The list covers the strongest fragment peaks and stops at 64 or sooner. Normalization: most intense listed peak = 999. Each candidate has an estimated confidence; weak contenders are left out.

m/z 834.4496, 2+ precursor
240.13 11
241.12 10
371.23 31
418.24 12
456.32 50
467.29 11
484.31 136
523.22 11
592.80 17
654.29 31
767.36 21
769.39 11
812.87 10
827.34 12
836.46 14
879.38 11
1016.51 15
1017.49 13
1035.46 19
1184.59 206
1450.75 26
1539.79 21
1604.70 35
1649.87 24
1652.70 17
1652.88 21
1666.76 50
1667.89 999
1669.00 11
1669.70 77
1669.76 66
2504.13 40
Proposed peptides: {"KELLPANQENLEAAK": "90%"}
Mods: none; Calculated monoisotopic mass: 1666.8890 Da; Error: -2.6 ppm; Order not shown by the fragments: E2-L3, P5-A6, N7-A13, A14-K15
Annotated peaks: b2-H2O 240.13, b2-NH3 241.12, b3 371.23, a4 456.32, b4-NH3 467.29, b4 484.31, y11 2+ 592.80, y9 1016.51, y11 1184.59, b13 1450.75, y14 1539.79, precursor 1667.89

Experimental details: The protein sample was treated with trypsin for digestion. The experiment used timsTOF Pro as its mass spectrometer.